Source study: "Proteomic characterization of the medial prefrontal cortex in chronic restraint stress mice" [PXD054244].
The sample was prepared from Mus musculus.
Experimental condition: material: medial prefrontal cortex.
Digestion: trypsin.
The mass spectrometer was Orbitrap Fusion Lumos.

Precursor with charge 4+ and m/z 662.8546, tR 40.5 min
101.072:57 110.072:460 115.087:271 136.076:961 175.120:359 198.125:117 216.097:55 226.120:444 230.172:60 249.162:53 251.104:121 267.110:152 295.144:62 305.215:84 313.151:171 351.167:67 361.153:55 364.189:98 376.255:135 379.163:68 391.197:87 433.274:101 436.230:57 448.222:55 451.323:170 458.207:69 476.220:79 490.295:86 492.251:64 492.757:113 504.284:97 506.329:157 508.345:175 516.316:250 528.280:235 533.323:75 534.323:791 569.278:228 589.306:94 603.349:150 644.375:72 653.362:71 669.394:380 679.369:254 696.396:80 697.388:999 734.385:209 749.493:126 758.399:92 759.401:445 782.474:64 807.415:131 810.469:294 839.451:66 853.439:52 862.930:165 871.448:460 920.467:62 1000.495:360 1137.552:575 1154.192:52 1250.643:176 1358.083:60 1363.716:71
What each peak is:
m/z 175.120: y1
m/z 391.197: y3
m/z 504.284: y4
m/z 603.349: y5
m/z 734.385: y6
m/z 871.448: y7
m/z 436.230: y7 2+
m/z 1000.495: y8
m/z 1137.552: y9
m/z 569.278: y9 2+
m/z 1250.643: y10
m/z 1363.716: y11
m/z 807.415: y13 2+
m/z 758.399: y19 3+
m/z 376.255: b1
m/z 433.274: b2
m/z 534.323: b3
m/z 697.388: b4
m/z 810.469: b5
m/z 853.439: y7-H2O
m/z 862.930: y14-NH3 2+
m/z 516.316: b3-H2O
m/z 679.369: b4-H2O
m/z 506.329: a3
m/z 669.394: a4
m/z 782.474: a5
m/z 198.125: int PQ-CO
m/z 216.097: int QS
m/z 226.120: int PQ
m/z 251.104: int SY
m/z 267.110: int HE
m/z 295.144: int PQS-H2O
m/z 313.151: int PQS
m/z 361.153: int QSY-H2O
m/z 364.189: int SYL
m/z 379.163: int QSY
m/z 492.251: int QSYL
m/z 101.072: imm Q
m/z 110.072: imm H
m/z 136.076: imm Y
m/z 305.215: intact tag
Proposed peptide: [+304.2071]-AGTYLPQSYLIHEHMVITDR (confidence 99%)
Modified residues: a TMTpro tag on the N-terminus
Formula: C113[13C]7H187N29[15N]2O34S
Share of listed intensity explained: 79%
Cleavages seen: 16 of 19
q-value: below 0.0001
Protein match: Integral membrane protein 2B (Itm2b, O89051)
Protein positions: 189-208
Organism: Mus musculus
Precursor neutral mass: 2647.389 Da
Residues the ladder does not order: P6-Q7, S8-Y9, T18-D19